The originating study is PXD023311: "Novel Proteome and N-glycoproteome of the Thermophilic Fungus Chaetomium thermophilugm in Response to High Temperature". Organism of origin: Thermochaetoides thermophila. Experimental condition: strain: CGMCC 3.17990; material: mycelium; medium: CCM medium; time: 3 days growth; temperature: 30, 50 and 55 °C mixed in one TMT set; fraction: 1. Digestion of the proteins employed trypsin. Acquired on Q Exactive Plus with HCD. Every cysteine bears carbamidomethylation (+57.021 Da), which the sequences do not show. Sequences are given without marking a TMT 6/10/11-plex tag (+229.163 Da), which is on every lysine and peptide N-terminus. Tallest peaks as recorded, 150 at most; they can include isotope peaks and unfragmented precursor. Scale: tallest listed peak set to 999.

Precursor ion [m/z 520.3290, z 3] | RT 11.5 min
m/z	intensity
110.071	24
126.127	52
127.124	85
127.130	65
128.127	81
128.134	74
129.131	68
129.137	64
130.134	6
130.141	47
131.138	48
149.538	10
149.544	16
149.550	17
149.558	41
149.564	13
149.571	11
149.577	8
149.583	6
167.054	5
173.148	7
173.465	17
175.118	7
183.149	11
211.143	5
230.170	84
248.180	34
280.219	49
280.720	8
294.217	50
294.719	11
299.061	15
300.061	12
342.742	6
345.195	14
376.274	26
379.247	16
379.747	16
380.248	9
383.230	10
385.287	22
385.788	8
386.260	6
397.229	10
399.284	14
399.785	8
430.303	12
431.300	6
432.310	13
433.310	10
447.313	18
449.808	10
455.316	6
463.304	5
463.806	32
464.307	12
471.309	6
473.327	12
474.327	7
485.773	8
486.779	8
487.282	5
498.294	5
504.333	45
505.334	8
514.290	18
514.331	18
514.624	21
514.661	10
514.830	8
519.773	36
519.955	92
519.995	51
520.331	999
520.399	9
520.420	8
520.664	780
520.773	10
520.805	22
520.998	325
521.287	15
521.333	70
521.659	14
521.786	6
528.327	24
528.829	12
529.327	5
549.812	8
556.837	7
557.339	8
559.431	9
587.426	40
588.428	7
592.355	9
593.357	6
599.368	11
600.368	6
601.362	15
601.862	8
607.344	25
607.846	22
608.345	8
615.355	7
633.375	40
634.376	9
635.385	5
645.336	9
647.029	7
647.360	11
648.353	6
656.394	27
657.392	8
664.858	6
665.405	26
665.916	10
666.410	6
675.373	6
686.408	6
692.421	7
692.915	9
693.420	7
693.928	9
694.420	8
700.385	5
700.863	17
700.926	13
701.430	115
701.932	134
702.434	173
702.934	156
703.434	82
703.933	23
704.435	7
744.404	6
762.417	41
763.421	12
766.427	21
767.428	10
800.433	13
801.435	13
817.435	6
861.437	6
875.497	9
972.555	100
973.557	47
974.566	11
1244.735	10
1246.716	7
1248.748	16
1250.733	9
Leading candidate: KPIEEGAK - confident
Formula: C62[13C]12H126N13[15N]3O19; Theoretical neutral mass: 1557.9699 Da; Precursor error: -3.0 ppm; Share of listed intensity explained: 64%; Cleavages seen: 7 of 7; From protein: 116 kDa u5 small nuclear ribonucleoprotein component-like protein (CTHT_0054900, G0SBV2); Location: 403-410; Protein's organism: Chaetomium thermophilum
What each peak is:
126.13	reporter ion
127.12	reporter ion
127.13	reporter ion
128.13	reporter ion
128.13	reporter ion
129.13	reporter ion
129.14	reporter ion
130.13	reporter ion
130.14	reporter ion
131.14	reporter ion
230.17	tag ion
294.22	b1(2+)
294.72	b1(2+) 13C
342.74	b2(2+)
376.27	y1
399.28	b3(2+)
399.79	b3(2+) 13C
447.31	y2
463.81	b4(2+)
464.31	b4(2+) 13C
486.78	y7(2+)
487.28	y7(2+) 13C
504.33	y3
505.33	y3 13C
514.33	p-H2O(3+)
514.66	p-H2O(3+) 13C
520.33	p(3+)
520.66	p(3+) 13C
521.00	p(3+) 13C2
521.33	p(3+) 13C3
528.33	b5(2+)
528.83	b5(2+) 13C
529.33	b5(2+) 13C2
556.84	b6(2+)
557.34	b6(2+) 13C
559.43	a1
587.43	b1
588.43	b1 13C
592.36	b7(2+)
633.38	y4
634.38	y4 13C
635.39	y4 13C2
744.40	y5-H2O
762.42	y5
763.42	y5 13C
875.50	y6
972.56	y7
973.56	y7 13C
974.57	y7 13C2